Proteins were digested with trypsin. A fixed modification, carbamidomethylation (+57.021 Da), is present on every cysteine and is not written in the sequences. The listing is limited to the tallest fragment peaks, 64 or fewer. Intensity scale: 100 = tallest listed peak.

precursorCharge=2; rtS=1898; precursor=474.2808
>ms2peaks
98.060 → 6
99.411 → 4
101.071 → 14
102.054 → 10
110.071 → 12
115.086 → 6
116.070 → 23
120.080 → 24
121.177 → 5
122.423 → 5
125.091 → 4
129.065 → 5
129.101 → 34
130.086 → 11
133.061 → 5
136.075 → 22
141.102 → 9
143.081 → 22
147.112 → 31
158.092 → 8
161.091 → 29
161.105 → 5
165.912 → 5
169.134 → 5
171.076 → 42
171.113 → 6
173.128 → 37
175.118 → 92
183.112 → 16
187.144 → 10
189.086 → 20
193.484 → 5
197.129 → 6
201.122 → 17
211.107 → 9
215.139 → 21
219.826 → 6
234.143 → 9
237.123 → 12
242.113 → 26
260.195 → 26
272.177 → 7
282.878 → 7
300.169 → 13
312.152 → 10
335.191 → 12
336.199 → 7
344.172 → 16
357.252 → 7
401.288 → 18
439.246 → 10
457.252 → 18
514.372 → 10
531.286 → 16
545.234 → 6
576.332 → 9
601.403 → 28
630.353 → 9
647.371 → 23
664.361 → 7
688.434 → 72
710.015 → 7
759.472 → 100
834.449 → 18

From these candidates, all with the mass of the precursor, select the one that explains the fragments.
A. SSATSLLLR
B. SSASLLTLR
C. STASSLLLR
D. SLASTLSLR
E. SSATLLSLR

C, i.e. STASSLLLR. The b and y ion matches total 4 for A, 1 for B, 7 for C, 2 for D and 2 for E.

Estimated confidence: 99%
Peaks accounted for:
  759.472 y7
  175.118 y1
  688.434 y6
  171.076 b2-H2O
  173.128 internal-SL-CO
  161.091 a2
  601.403 y5
  242.113 b3-H2O
  189.086 b2
  401.288 y3
  201.122 internal-SL
  183.112 internal-SL-H2O
  514.372 y4
  158.092 y1-NH3